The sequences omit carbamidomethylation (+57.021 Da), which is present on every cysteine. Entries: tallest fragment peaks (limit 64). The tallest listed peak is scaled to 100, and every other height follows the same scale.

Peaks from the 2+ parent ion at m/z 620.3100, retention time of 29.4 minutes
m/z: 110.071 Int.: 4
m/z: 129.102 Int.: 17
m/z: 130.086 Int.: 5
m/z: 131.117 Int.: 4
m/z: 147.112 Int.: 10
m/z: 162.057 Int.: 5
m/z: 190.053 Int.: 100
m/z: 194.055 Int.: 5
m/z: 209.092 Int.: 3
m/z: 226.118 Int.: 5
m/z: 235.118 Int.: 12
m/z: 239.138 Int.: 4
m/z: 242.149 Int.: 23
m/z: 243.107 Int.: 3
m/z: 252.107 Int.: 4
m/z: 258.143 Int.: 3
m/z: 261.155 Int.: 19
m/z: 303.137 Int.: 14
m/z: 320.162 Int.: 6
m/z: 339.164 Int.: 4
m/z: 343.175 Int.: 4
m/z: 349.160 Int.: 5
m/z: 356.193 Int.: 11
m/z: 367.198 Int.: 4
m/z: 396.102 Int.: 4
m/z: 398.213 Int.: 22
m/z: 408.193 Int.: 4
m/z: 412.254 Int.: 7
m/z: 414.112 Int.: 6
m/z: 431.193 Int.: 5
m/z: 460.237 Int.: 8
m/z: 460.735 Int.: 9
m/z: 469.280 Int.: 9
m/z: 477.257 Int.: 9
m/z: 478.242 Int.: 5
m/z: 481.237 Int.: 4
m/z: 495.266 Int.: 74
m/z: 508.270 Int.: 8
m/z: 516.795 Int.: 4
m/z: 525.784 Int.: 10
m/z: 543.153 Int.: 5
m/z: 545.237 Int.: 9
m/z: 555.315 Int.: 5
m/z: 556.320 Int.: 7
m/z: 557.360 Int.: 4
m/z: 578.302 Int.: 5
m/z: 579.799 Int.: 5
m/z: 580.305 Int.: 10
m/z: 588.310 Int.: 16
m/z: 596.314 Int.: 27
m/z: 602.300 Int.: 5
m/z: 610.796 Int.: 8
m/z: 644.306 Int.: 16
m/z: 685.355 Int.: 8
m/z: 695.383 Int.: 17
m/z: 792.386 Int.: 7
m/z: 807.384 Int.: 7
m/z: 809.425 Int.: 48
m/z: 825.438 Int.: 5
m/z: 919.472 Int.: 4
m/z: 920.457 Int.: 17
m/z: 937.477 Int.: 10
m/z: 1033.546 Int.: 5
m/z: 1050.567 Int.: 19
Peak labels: 147.112: y1+, 261.155: y2+, 398.213: y3+, 495.266: y4+, 596.314: y5+, 695.383: y6+, 809.425: y7+, 937.477: y8+, 1050.567: y9+, 525.784: y9++, 190.053: b1+, 303.137: b2+, 431.193: b3+, 545.237: b4+, 644.306: b5+, 129.102: y1-H2O+, 130.086: y1-NH3+, 477.257: y4-H2O+, 478.242: y4-NH3+, 578.302: y5-H2O+, 919.472: y8-H2O+, 920.457: y8-NH3+, 460.237: y8-H2O++, 460.735: y8-NH3++, 1033.546: y9-NH3+, 239.138: b2-CH4SO+, 367.198: b3-CH4SO+, 481.237: b4-CH4SO+, 580.305: b5-CH4SO+, 162.057: a1+, 588.310: p-CH4SO++, 235.118: PH internal, 242.149: LQ internal, 243.107: QN internal, 252.107: HN internal, 349.160: PHN internal, 356.193: LQN internal, 110.071: imm H
Ranking: {"[Acetyl]-M[Oxidation]LQNVTPHNK": "99%"}
Modifications: acetylation on the N-terminus and oxidation on M1 | Formula: C52H86N16O17S | Calculated monoisotopic mass: 1238.6078 Da | Precursor mass error: -1.9 ppm | Neutral mass: 1238.605 Da

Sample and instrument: Sample from Homo sapiens. The protease here was trypsin. Precursors were fragmented using HCD.